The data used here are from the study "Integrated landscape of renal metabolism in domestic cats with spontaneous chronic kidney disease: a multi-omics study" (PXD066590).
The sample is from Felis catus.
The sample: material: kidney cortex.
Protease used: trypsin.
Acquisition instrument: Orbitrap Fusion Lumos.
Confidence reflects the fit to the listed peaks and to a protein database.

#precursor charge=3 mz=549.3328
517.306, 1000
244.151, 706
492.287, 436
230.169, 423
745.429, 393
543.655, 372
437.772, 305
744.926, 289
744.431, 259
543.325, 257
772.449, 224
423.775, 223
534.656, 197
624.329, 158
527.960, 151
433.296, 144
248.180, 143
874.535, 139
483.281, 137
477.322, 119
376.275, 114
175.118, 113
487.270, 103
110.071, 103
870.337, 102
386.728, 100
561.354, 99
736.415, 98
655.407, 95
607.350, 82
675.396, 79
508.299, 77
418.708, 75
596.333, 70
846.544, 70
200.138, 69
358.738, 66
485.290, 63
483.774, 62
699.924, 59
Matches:
1) [+229.1629]-K[+229.1629]EGTPNQGK[+229.1629] (prob. 0.99)
Chemical formula: C63[13C]12H127N16[15N]3O21 | Theoretical neutral mass: 1644.9768 Da | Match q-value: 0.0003 | Protein match: Ribosome receptor lysine/proline rich domain-containing protein (RRBP1, A0ABI7VW53) | Observed mass: 1644.977 Da
Labelled peaks: 230.169 (intact tag); 358.738 (b2^2); 376.275 (y1); 386.728 (y5^2); 433.296 (y2); 437.772 (b4^2); 543.325 (b6^2); 543.655 (p-17^3); 561.354 (y3); 607.350 (b7^2); 675.396 (y4); 772.449 (y5); 846.544 (a4); 874.535 (b4)